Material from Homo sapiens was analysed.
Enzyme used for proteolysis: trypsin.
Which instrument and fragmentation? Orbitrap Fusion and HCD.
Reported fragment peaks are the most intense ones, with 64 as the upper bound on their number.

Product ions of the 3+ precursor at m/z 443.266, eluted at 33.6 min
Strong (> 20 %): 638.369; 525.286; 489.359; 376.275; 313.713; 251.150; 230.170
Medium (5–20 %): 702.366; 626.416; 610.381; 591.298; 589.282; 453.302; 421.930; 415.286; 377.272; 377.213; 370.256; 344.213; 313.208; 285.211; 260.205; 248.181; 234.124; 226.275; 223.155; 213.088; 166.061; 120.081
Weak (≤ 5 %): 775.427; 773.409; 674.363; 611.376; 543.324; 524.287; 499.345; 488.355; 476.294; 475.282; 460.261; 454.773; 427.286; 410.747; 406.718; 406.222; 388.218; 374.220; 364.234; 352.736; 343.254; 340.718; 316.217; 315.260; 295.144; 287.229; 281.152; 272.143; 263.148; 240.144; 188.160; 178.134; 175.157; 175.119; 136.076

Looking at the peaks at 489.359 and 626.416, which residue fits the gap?
The gap equals 137.057 and corresponds to histidine (H), which has a residue mass of 137.059.

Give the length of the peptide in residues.
The peptide has 7 residues.

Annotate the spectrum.
376.275: y1; 489.359: y2; 626.416: y3; 313.713: y3^2+; 370.256: y4^2+; 476.294: y6^2+; 589.282: b3; 702.366: b4; 525.286: b3-CH4SO; 638.369: b4-CH4SO; 775.427: b5-CH4SO; 421.930: prec-CH4SO^3+; 364.234: internal LHL; 230.170: whole tag

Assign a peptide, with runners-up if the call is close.
(tmt)-M(ox)PDLHLK(tmt)
Match probability: 0.99

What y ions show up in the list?
y1, y2, y3, y4 and y6.

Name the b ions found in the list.
b3 and b4.

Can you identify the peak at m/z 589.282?
Ion: b3. m/z: 589.282. Corresponds to the first 3 residues (MPD), charge 1+.